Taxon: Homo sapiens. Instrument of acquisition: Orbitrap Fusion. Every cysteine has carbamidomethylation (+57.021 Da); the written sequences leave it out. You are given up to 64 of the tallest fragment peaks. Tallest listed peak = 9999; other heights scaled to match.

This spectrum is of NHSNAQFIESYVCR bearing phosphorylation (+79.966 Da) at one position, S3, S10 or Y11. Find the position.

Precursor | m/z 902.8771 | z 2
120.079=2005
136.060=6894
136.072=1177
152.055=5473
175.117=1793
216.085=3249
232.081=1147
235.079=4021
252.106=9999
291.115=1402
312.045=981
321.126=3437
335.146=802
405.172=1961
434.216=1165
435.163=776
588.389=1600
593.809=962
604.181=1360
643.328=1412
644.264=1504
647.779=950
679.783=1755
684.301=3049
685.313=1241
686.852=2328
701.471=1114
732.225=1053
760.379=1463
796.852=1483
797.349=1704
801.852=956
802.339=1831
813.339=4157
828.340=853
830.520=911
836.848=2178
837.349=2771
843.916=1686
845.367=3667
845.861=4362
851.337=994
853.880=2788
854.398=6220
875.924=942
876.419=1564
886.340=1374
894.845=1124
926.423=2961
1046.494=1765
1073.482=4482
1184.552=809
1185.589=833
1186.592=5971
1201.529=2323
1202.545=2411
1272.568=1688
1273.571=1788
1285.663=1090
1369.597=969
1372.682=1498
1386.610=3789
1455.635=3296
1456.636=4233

Site: S3. Peptide: NHS[Phospho]NAQFIESYVCR. For y6 at 813.339, y8 at 1073.482 and y11 at 1386.610, S3 gives a match and placement on S10 gives none. S3 fits y6 at 813.339, y8 at 1073.482 and y11 at 1386.610; the alternative, Y11, fails to.

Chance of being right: 0.99
Peak assignments: 120.079 (imm. F); 136.072 (imm. Y); 175.117 (y1); 235.079 (b2-NH3); 252.106 (b2); 321.126 (b3-H3PO4); 335.146 (y2); 434.216 (y3); 435.163 (b4-H3PO4); 604.181 (b5); 684.301 (y5); 685.313 (y11-NH3++); 732.225 (b6); 796.852 (y13-H3PO4++); 797.349 (y13-H3PO4++ isotope); 813.339 (y6); 836.848 (y13-H2O++); 837.349 (y13-NH3++); 845.861 (y13++); 853.880 (precursor-H3PO4++); 926.423 (y7); 1073.482 (y8); 1184.552 (y9-NH3); 1201.529 (y9); 1202.545 (y9 isotope); 1272.568 (y10); 1273.571 (b11-H3PO4); 1369.597 (y11-NH3); 1386.610 (y11); 1455.635 (y12-H3PO4); 1456.636 (y12-H3PO4 isotope)